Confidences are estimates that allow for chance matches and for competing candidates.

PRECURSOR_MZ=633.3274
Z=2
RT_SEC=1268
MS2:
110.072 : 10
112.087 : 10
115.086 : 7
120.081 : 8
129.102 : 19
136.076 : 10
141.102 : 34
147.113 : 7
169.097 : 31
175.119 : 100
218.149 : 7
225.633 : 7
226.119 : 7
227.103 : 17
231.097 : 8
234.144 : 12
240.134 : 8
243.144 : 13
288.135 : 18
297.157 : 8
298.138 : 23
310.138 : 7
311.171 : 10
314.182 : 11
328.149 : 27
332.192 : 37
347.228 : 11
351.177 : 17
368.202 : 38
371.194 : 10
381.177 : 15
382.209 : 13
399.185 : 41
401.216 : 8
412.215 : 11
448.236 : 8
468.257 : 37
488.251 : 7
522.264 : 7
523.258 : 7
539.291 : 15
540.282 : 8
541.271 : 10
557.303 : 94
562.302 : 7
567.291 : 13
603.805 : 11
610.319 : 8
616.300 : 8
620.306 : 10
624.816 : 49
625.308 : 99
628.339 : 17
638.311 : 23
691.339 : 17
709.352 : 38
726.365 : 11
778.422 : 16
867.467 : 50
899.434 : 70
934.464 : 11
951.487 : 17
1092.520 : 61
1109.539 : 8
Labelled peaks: y2+ (332.192) | y4+ (557.303) | y5+ (628.339) | y8+ (867.467) | b2+ (169.097) | b3+ (298.138) | b4+ (399.185) | b7+ (638.311) | b8+ (709.352) | b10+ (934.464) | y2-H2O+ (314.182) | y4-H2O+ (539.291) | y4-NH3+ (540.282) | y9-NH3+ (951.487) | b4-H2O+ (381.177) | b7-H2O+ (620.306) | b8-H2O+ (691.339) | a2+ (141.102) | a4+ (371.194) | a7+ (610.319) | p-NH3++ (624.816) | int(PAA) (240.134) | int(APQ) (297.157) | int(PET-H2O) (310.138) | int(PAAA) (311.171) | int(PET) (328.149) | int(PQK[+114.0429]) (468.257)
Hits:
1. APETPAAAPQK[+114.0429]A [99%]
PTMs: a diglycine remnant of ubiquitin on K11 | Formula: C54H88N16O19 | Calculated mass: 1264.6412 Da | Error: -0.7 ppm | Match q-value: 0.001 | Protein: Plasma membrane-associated cation-binding protein 2 (PCAP2, Q9LU05) | Species: Arabidopsis thaliana | Precursor neutral mass: 1264.640 Da | Order taken from the database: A1-P2, P5-A7, P9-Q10, K11-A12

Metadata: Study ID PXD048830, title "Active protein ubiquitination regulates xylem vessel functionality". Sample from Arabidopsis thaliana. Recorded for this sample: material: seedling; treatment: dexamethasone (DEX); dose: 10 uM; time: 6 h; medium: Murashige and Skoog medium; extract: ubiquitin remnant (K-ε-GG) peptide immunoprecipitation. The proteins had been digested by trypsin. Note that the data were acquired on Q Exactive Plus with HCD fragmentation.